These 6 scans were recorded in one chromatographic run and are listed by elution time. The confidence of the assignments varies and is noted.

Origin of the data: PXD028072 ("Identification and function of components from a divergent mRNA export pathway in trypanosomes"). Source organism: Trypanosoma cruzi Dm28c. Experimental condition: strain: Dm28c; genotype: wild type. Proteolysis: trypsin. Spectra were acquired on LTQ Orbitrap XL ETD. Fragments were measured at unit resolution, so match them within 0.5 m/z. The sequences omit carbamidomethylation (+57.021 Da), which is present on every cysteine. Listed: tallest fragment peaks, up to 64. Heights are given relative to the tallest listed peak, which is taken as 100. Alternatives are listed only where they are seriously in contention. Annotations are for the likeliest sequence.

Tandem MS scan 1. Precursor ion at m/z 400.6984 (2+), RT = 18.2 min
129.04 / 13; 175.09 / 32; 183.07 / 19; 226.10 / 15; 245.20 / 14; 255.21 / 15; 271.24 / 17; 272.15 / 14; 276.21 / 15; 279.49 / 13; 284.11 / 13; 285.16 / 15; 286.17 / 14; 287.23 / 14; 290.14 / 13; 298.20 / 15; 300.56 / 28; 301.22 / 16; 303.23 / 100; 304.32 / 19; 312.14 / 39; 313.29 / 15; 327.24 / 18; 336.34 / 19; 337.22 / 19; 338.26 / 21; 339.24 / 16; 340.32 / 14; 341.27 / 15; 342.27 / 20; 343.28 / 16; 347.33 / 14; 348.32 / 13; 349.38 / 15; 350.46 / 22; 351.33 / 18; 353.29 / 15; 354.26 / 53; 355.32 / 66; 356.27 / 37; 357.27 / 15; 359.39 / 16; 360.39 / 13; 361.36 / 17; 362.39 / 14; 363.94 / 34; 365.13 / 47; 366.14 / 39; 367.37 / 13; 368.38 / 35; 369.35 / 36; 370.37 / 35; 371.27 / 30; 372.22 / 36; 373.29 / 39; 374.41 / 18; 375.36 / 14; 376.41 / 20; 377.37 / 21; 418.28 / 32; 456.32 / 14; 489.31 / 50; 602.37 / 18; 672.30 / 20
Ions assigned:
m/z 183.07: b2
m/z 284.11: a3
m/z 303.23: y2
m/z 312.14: b3
m/z 365.13: b4-H2O
m/z 418.28: y3
m/z 489.31: y4
Proposed sequence: (pyro)-QAEADRK
How sure: 0.55

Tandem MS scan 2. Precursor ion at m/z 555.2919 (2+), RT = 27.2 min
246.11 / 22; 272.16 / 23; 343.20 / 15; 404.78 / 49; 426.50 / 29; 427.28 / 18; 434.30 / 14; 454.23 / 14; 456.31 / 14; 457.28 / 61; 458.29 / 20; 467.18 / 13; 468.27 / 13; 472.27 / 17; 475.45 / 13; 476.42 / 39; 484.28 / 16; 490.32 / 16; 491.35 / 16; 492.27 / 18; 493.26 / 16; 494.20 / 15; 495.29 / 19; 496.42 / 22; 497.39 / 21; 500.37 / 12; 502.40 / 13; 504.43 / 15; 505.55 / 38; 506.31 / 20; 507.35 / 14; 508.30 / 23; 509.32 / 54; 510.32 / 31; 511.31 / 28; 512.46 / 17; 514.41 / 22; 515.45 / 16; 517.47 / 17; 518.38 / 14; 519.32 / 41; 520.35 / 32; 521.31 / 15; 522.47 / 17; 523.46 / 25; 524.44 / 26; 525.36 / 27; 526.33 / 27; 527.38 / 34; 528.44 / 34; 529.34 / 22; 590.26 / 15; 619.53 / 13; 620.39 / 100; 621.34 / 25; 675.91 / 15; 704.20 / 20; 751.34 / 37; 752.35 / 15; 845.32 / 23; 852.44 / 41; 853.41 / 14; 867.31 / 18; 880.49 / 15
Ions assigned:
m/z 272.16: y2
m/z 457.28: y4
m/z 458.29: y4 isotope
m/z 472.27: b5-H2O
m/z 476.42: y8 2+
m/z 490.32: b5
m/z 620.39: y5
m/z 621.34: y5 isotope
m/z 751.34: y6
m/z 752.35: y6 isotope
m/z 852.44: y7
m/z 853.41: y7 isotope
Proposed sequence: GTVTMYGKPR
How sure: 0.99
Elemental formula: C48H80N14O14S
Backbone bonds with an ion: 6 of 9
Residues whose order the peaks leave open: G1-T2, G7-K8, P9-R10

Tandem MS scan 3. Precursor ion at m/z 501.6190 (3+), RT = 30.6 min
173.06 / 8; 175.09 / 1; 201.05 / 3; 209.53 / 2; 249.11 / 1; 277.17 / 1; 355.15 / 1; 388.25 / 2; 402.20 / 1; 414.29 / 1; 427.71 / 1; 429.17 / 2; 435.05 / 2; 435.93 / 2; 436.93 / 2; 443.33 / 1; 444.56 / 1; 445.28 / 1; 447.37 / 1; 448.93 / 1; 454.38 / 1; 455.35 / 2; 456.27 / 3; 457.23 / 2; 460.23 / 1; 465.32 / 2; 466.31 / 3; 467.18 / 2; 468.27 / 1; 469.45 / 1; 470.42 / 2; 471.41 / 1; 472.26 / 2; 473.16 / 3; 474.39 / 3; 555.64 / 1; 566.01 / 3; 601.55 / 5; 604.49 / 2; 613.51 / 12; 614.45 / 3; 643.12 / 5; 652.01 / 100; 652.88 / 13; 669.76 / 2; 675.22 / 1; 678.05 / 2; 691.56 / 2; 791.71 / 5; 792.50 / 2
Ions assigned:
m/z 173.06: a2
m/z 201.05: b2
m/z 566.01: y9 2+
m/z 601.55: y10 2+
m/z 652.01: y11 2+
Proposed sequence: SITALEQKEDIKK
How sure: 0.95
Elemental formula: C65H115N17O23
Backbone bonds with an ion: 3 of 12
Residues whose order the peaks leave open: S1-I2, L5-K13

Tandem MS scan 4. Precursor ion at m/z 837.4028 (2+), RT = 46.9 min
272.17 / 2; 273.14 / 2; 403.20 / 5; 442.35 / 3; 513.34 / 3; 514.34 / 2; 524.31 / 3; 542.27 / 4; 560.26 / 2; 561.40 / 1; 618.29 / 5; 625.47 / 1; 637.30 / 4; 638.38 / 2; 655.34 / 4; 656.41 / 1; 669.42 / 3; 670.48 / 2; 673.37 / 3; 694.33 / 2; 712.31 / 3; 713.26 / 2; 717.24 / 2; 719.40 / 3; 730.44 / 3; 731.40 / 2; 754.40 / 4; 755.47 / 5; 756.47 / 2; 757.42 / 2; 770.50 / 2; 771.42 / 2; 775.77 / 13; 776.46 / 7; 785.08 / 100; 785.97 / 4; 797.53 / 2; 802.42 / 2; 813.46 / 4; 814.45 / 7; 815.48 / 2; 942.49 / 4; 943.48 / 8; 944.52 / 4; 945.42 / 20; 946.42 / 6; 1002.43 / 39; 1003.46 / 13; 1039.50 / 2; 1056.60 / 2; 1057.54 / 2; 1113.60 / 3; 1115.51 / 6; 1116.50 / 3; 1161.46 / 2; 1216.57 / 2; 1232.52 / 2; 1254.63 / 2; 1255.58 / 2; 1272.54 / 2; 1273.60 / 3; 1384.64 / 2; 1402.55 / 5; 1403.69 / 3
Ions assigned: no assignments
Proposed sequence: unidentified

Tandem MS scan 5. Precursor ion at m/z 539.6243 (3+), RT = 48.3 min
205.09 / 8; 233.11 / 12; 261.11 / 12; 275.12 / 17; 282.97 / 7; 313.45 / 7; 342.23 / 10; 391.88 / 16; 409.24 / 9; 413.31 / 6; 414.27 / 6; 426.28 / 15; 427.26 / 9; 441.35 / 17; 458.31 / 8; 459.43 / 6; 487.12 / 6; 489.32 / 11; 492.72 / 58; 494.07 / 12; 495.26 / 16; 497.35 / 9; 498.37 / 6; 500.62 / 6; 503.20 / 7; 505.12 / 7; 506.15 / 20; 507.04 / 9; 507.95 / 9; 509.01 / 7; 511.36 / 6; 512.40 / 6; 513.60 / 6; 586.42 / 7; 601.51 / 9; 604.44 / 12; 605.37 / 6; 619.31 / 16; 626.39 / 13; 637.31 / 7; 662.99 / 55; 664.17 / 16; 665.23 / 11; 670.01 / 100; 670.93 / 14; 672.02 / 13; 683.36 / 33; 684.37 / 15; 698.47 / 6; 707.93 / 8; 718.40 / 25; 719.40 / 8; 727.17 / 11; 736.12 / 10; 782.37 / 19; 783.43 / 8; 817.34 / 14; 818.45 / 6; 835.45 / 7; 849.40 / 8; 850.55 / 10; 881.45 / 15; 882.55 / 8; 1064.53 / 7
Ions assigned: no assignments
Proposed sequence: none found

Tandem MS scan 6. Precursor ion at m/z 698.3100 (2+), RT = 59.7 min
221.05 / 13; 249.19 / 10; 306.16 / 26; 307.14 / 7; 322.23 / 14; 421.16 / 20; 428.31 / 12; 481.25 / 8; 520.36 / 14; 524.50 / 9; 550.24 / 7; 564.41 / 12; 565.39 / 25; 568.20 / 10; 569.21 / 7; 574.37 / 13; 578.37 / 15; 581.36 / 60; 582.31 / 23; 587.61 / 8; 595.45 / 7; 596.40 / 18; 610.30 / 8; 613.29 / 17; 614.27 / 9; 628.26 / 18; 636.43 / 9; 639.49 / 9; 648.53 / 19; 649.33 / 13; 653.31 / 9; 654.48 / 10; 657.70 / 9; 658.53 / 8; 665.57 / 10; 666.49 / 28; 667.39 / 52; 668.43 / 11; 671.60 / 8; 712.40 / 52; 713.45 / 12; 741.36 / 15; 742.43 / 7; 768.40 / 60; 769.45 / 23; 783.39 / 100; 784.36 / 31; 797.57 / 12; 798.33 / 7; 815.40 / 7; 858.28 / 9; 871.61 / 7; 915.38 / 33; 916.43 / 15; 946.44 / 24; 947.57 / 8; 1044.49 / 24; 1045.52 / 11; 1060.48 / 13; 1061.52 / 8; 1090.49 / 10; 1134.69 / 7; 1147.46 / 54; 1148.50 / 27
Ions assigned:
m/z 306.16: y2
m/z 421.16: y3
m/z 481.25: b4
m/z 520.36: y4
m/z 596.40: y9 2+
m/z 610.30: b5-H2O
m/z 628.26: b5
m/z 667.39: y5
m/z 668.43: y5 isotope
m/z 768.40: y6
m/z 769.45: y6 isotope
m/z 858.28: b7-H2O
m/z 915.38: y7
m/z 916.43: y7 isotope
m/z 1044.49: y8
m/z 1045.52: y8 isotope
m/z 1090.49: b9
Proposed sequence: FGM(ox)EFTFVDMR
How sure: 0.95
Elemental formula: C63H90N14O18S2
Backbone bonds with an ion: 8 of 10
Residues whose order the peaks leave open: F1-G2, M10-R11